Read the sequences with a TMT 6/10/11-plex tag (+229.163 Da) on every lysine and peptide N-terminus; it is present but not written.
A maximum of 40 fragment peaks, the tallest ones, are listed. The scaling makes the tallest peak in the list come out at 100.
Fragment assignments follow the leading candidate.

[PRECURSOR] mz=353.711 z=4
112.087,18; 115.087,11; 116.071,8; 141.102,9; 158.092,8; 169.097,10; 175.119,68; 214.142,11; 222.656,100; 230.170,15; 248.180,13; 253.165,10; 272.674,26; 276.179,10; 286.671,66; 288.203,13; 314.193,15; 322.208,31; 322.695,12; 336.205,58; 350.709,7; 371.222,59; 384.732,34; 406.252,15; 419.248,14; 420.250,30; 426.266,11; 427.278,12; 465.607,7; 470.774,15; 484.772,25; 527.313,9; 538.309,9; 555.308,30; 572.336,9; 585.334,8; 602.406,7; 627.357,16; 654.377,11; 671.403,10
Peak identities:
* 175.119 = y1
* 222.656 = y3^2
* 322.695 = y5^2
* 371.222 = y6^2
* 572.336 = b3
* 286.671 = b3^2
* 671.403 = b4
* 336.205 = b4^2
* 384.732 = b5^2
* 420.250 = b6^2
* 484.772 = b7^2
* 158.092 = y1-NH3
* 314.193 = y2-NH3
* 427.278 = y3-NH3
* 214.142 = y3-NH3^2
* 627.357 = y5-NH3
* 426.266 = b2-NH3
* 555.308 = b3-NH3
* 654.377 = b4-NH3
* 141.102 = int PA-CO
* 169.097 = int PA
* 112.087 = R-NH3 immonium
* 230.170 = intact tag
Possible peptides:
  RGEVPAELRR 0.99
PTMs: only the fixed ones; Molecular formula: C57[13C]4H107N20[15N]O17; Explained intensity: 75%; Bonds covered: 6 of 9; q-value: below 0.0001; Protein: NSFL1 cofactor p47 (NSFL1C, F7E2S8); Protein positions: 215-224; Taxon: Equus caballus

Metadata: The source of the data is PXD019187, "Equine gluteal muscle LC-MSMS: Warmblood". The sample was taken from Equus caballus. The peptides result from digestion with trypsin. Which instrument? Q Exactive HF.